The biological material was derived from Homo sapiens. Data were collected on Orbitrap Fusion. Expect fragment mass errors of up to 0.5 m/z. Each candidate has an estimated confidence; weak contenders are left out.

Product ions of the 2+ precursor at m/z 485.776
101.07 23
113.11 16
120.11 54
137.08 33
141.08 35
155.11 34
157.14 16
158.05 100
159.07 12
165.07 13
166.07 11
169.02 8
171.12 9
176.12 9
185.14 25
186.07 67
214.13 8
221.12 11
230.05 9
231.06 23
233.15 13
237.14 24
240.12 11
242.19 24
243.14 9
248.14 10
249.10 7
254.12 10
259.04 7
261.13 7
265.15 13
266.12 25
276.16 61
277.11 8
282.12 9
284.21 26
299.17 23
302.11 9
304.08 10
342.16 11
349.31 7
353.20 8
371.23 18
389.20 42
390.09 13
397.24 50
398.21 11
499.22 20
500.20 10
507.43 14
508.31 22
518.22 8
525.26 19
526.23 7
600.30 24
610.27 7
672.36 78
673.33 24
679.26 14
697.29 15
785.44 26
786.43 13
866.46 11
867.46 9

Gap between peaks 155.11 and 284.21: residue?
Spacing 129.10 -> glutamate (E), residue mass 129.04.

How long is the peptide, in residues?
The peptide is 8 residues long.

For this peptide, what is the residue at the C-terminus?
Lysine, written K.

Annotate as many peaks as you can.
120.11 [imm. F], 137.08 [y1-H2O], 155.11 [y1], 158.05 [a2], 169.02 [b2-NH3], 186.07 [b2], 266.12 [y2-H2O], 282.12 [b3-NH3], 284.21 [y2], 299.17 [b3], 397.24 [y3], 398.21 [y3+i], 508.31 [y4-NH3], 525.26 [y4], 526.23 [y4+i], 672.36 [y5], 673.33 [y5+i], 785.44 [y6], 786.43 [y6+i]

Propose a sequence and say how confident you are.
NAIFQLEK[Label:13C(6)15N(2)]
Assignment confidence: almost certain

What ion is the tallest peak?
m/z 158.05 is identified as a2, representing the first 2 residues (NA), charge 1+, minus CO.